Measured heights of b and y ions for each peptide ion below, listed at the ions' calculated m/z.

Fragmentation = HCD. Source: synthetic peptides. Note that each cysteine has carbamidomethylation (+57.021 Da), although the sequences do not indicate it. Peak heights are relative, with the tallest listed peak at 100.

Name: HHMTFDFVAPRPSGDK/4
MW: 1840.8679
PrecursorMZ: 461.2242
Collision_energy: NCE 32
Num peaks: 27
147.113 20 y1
203.586 2 b3++
254.110 26 b4++
262.140 4 y2
275.125 67 b2
319.161 2 y3
327.644 2 b5++
378.704 61 y7++
385.158 28 b6++
406.166 16 b3
414.222 100 y8++
458.692 4 b7++
463.756 58 y9++
503.246 11 y5
507.213 31 b4
537.291 26 y10++
594.804 28 y11++
654.282 6 b5
659.347 4 y6
668.338 5 y12++
756.400 63 y7
769.309 35 b6
827.437 53 y8
916.377 13 b7
926.505 17 y9
1073.574 3 y10
1188.601 2 y11

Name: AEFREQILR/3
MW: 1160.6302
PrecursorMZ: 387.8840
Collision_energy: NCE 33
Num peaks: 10
175.119 29 y1
201.087 9 b2
288.203 15 y2
401.287 10 y3
407.748 7 y6++
481.283 100 y7++
529.346 9 y4
545.804 35 y8++
658.388 18 y5
761.358 1 b6

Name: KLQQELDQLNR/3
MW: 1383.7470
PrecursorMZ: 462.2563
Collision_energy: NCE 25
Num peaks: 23
175.119 8 y1
201.627 2 y3++
242.186 11 b2
249.655 2 b4++
265.656 5 y4++
289.162 44 y2
314.177 17 b5++
323.169 8 y5++
370.245 23 b3
370.719 2 b6++
379.711 4 y6++
402.246 66 y3
428.232 6 b7++
492.261 2 b8++
498.303 20 b4
530.305 62 y4
627.346 92 b5
645.331 100 y5
740.430 17 b6
758.416 12 y6
855.457 15 b7
887.458 1 y7
983.516 7 b8

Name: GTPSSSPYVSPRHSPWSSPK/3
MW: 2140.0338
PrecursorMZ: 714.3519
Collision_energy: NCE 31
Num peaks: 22
147.113 2 y1
159.076 12 b2
244.166 23 y2
331.198 7 y3
418.230 4 y4
589.807 2 y10++
633.323 12 y11++
682.857 6 y12++
701.362 6 y6
764.389 10 y13++
769.373 5 b15++
788.394 4 y7
812.915 95 y14++
856.431 38 y15++
862.413 1 b16++
899.947 84 y16++
925.453 6 y8
943.463 100 y17++
949.445 9 b18++
991.990 48 y18++
1178.607 5 y10
1265.639 5 y11

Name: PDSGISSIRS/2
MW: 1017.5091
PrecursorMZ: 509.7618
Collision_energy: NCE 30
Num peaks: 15
106.050 3 y1
213.087 71 b2
262.151 6 y2
300.119 24 b3
357.140 20 b4
375.235 5 y3
457.241 9 b9++
462.267 18 y4
470.225 13 b5
549.299 93 y5
557.257 2 b6
662.383 17 y6
719.405 33 y7
806.437 100 y8
921.464 74 y9

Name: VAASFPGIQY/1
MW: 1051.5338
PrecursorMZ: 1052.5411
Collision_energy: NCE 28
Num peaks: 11
242.150 2 b3
310.140 7 y2
329.182 1 b4
423.224 1 y3
476.250 4 b5
573.303 2 b6
577.298 100 y5
630.325 3 b7
724.366 10 y6
743.409 4 b8
871.467 2 b9

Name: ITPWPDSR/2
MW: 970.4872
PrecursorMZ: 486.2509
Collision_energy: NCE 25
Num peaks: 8
215.139 15 b2
262.151 13 y2
330.659 2 y5++
379.185 100 y6++
429.709 7 y7++
474.231 38 y4
660.310 4 y5
757.363 39 y6

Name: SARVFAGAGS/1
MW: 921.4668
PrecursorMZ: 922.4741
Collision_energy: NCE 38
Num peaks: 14
159.076 71 b2
163.071 10 y2
291.130 10 y4
315.178 100 b3
362.167 7 y5
414.246 15 b4
509.235 5 y6
561.314 12 b5
632.352 7 b6
689.373 10 b7
760.410 7 b8
764.405 2 y8
817.432 12 b9
835.442 90 y9

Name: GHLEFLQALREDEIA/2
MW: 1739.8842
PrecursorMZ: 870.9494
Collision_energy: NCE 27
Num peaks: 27
195.088 52 b2
203.139 5 y2
308.172 36 b3
437.214 23 b4
576.251 1 y5
583.327 3 b10++
584.283 18 b5
647.849 4 b11++
697.367 18 b6
705.362 20 b12++
732.352 12 y6
769.884 100 b13++
825.425 11 b7
826.426 53 b14++
842.439 4 y14++
845.436 11 y7
896.462 9 b8
916.473 17 y8
1009.547 9 b9
1044.532 24 y9
1157.616 19 y10
1165.648 4 b10
1304.684 18 y11
1409.717 2 b12
1433.727 20 y12
1538.760 4 b13
1546.811 17 y13

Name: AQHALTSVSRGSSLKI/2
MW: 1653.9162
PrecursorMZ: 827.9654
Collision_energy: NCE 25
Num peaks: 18
200.103 6 b2
260.197 21 y2
337.162 27 b3
408.199 29 b4
521.283 27 b5
622.331 12 b6
641.829 5 b13++
698.371 17 b14++
728.418 75 y14++
762.418 100 b15++
792.447 6 y15++
847.500 8 y8
1033.600 13 y10
1134.648 29 y11
1247.732 26 y12
1282.650 5 b13
1318.769 14 y13
1395.734 13 b14